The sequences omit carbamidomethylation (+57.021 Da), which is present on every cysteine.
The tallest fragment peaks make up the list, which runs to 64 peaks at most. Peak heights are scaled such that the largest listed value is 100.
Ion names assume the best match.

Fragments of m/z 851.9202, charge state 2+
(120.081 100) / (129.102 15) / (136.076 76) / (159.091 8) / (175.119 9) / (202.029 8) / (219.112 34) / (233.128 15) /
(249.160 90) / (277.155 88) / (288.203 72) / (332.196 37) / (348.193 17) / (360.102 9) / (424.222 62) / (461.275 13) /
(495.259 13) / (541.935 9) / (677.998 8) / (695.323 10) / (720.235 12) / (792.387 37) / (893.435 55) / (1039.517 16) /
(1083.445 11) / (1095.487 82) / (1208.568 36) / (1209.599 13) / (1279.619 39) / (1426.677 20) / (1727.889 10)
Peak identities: 175.119 = y1, 288.203 = y2, 792.387 = y6, 893.435 = y7, 1095.487 = y9, 1208.568 = y10, 1279.619 = y11, 1426.677 = y12, 277.155 = b2, 424.222 = b3, 495.259 = b4, 249.160 = a2, 219.112 = int FA, 332.196 = int LFA, 120.081 = immonium F, 136.076 = immonium Y
Peptide candidates:
1. YLFALSDTPYEDLR (0.99)
Mods: none | Chemical formula: C79H115N17O25 | Theoretical neutral mass: 1701.8250 Da | Precursor error: +0.5 ppm | Explained intensity: 83% | Backbone bonds with an ion: 8 of 13 | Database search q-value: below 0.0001 | Source protein: Uncharacterized protein (TRIADDRAFT_63110, B3RW74) | Residues: 20-33 | Observed mass: 1701.826 Da

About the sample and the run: Sample source (organism): Trichoplax sp. H2. Protease used: trypsin. MS instrument: Q Exactive | fragmentation: HCD.